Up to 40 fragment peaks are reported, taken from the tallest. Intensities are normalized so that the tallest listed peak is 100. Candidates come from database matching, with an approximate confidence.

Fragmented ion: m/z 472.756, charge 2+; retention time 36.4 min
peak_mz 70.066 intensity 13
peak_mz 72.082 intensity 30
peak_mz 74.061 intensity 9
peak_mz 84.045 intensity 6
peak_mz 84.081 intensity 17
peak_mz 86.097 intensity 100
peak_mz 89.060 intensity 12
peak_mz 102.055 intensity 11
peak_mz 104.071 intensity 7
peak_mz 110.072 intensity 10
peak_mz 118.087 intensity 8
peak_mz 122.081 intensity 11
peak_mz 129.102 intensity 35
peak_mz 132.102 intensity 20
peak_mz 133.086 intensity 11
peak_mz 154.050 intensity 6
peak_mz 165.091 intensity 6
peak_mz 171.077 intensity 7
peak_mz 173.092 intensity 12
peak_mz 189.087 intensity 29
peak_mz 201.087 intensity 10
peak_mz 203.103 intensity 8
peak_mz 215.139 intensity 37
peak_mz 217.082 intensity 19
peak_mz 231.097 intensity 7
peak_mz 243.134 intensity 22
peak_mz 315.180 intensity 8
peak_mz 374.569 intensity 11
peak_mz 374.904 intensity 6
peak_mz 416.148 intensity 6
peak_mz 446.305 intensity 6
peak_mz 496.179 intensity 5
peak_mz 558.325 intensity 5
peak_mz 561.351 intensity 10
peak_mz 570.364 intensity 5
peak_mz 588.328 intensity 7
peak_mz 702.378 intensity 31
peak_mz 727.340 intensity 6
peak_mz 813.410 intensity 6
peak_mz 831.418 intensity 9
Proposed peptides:
1. LENSKGPSL - 90%
2. LENGKDVGI - 5%
Chemical formula: C40H69N11O15; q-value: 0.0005; Order not fixed by the main ion series: N3-S8
Assigned peaks under the best match: 70.066 [Imm-P], 84.045 [Imm-E-H2O], 84.081 [Imm-K-NH3], 86.097 [Imm-L/I], 102.055 [Imm-E], 132.102 [y1], 215.139 [a2], 243.134 [b2], 702.378 [y7], 813.410 [b8], 831.418 [y8]

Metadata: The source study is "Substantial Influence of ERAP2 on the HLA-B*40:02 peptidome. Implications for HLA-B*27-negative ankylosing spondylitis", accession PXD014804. This sample is of Homo sapiens origin. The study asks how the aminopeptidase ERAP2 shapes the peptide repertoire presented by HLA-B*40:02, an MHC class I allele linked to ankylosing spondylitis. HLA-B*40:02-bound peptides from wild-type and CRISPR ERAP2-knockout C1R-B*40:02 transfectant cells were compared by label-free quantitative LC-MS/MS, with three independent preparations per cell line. The peptides were not produced by a protease digestion step. For these measurements the instrument was Q Exactive and fragmentation was done by HCD.